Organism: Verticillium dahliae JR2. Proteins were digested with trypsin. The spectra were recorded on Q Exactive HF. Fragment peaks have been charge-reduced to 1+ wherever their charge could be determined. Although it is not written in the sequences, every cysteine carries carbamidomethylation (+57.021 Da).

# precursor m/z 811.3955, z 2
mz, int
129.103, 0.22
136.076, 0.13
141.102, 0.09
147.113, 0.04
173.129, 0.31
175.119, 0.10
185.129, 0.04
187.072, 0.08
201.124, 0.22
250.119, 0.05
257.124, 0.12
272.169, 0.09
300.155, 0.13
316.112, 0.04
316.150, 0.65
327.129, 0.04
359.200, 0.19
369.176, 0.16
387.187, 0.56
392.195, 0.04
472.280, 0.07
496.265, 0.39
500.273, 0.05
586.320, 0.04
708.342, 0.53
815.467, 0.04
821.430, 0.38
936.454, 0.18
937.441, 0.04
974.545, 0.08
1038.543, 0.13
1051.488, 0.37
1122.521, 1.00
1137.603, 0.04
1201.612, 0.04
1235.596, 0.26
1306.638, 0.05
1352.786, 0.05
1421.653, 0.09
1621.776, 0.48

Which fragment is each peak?
- 175.119: y1+
- 272.169: y2+
- 359.200: y3+
- 496.265: y4+
- 708.342: y6+
- 821.430: y7+
- 936.454: y8+
- 1051.488: y9+
- 1122.521: y10+
- 1235.596: y11+
- 1306.638: y12+
- 1421.653: y13+
- 201.124: b2+
- 316.150: b3+
- 387.187: b4+
- 500.273: b5+
- 369.176: b4-H2O+
- 173.129: a2+
- 472.280: a5+
- 1621.776: prec+
- 185.129: int AI
- 187.072: int DA
- 300.155: int LDA

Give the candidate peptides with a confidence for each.
SLDAIADDLPDHSPR - 99%

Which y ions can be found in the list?
y1, y2, y3, y4, y6, y7, y8, y9, y10, y11, y12 and y13.

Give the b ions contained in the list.
b2, b3, b4 and b5.